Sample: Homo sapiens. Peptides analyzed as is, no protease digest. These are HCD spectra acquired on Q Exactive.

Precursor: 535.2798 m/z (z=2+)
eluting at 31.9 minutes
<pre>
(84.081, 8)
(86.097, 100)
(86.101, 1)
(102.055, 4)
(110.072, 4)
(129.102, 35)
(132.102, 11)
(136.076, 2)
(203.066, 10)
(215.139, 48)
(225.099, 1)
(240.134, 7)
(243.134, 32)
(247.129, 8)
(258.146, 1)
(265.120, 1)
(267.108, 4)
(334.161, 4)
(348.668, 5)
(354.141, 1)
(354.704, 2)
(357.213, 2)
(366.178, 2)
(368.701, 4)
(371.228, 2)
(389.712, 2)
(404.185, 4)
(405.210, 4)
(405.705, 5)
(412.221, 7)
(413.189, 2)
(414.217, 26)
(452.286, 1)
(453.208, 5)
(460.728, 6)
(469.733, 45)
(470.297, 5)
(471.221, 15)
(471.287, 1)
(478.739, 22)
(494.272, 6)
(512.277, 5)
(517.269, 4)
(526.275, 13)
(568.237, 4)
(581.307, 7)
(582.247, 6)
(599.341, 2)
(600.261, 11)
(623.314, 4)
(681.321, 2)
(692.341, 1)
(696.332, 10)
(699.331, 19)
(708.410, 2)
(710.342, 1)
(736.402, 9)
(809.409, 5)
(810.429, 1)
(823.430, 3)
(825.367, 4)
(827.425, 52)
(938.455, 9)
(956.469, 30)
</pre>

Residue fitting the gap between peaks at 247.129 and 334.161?
The residue matching the gap of 87.032 is serine (S), residue mass 87.032.

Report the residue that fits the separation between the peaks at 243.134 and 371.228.
A residue mass of 128.095, that of lysine (K), matches the observed gap of 128.094.

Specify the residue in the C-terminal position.
Leucine or isoleucine, symbol L/I.

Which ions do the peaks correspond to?
86.097: immonium L/I
827.425: y7
215.139: a2
469.733: b8^2
243.134: b2
956.469: y8
414.217: y7^2
478.739: y8^2
699.331: y6
471.221: y4
526.275: p-18^2
600.261: y5
132.102: y1
203.066: internal SD
938.455: b8
736.402: b6
84.081: immonium K-17
247.129: y2
240.134: internal EK-18
412.221: b7^2
460.728: b8-18^2
494.272: internal KVEH
582.247: y5-18
453.208: y4-18
405.705: y7-17^2
809.409: y7-18
470.297: b4
368.701: b6^2
110.072: immonium H
102.055: immonium E
334.161: y3
405.210: y7-18^2
267.108: internal EH
823.430: b7
357.213: internal EKV
366.178: internal VEH
599.341: b5
681.321: y6-18
371.228: b3
225.099: internal HS
258.146: internal EK
354.141: internal EHS
452.286: b4-18

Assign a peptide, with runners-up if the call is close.
IEKVEHSDL
Probability: 99%
Not ruled out: none close

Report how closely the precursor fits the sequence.
Using the theoretical m/z of 535.2798, one obtains an error of -0.1 ppm.